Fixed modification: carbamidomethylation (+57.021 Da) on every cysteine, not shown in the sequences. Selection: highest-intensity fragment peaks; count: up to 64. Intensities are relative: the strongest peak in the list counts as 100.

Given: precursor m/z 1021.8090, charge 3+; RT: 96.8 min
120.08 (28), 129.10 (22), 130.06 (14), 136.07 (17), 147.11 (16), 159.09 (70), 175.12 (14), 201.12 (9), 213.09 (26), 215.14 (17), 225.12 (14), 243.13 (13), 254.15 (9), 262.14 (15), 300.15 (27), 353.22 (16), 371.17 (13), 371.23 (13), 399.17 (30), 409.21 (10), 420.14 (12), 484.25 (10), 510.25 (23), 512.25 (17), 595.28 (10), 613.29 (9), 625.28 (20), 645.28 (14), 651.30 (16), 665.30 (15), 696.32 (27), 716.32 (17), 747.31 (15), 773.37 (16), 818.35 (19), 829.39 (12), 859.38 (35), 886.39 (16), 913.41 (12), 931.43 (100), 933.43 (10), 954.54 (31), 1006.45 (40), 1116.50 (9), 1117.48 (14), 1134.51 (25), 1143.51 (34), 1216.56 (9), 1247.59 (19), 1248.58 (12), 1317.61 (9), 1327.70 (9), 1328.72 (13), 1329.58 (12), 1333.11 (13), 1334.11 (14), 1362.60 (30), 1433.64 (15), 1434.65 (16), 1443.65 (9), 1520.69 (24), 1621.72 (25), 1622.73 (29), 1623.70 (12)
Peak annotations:
  147.11 y1
  262.14 y2
  409.21 y3
  510.25 y4
  625.28 y5
  696.32 y6
  859.38 y7
  1006.45 y8
  1134.51 y9
  1247.59 y10
  1362.60 y11
  1433.64 y12
  1520.69 y13
  1621.72 y14
  747.31 b7
  818.35 b8
  931.43 b9
  1143.51 b11
  1329.58 b12
  665.30 b12++
  129.10 y1-H2O
  1116.50 y9-H2O
  1117.48 y9-NH3
  913.41 b9-H2O
  213.09 int. PD
  215.14 int. LT
  300.15 int. ADL
  399.17 int. PDW
  512.25 int. LPDW
  613.29 int. PDWLT
  120.08 Imm-F
  136.07 Imm-Y
  159.09 Imm-W
  1434.65 y12 M+1
  1622.73 y14 M+1
Match: ASSDKEEALPDWLTSADLQFYADTFDK [0.50] / ASSDKEEALPDWITSADLQFYADTFDK [0.50]
I/L variants: identical fragment masses.
Observed mass: 3062.405 Da

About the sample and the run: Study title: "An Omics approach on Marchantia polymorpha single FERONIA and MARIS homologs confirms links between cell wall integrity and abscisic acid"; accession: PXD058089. Sample organism: Marchantia polymorpha. Experimental condition: run type: fraction series; material: thallus with rhizoids; pooled conditions: Tak-1, Tak-2, Mpfer-1, Mpmri-1; extract: strong cation exchange fractionation; fraction: SCX fraction 7. The digest was prepared with trypsin. Acquisition: HCD on Q Exactive Plus.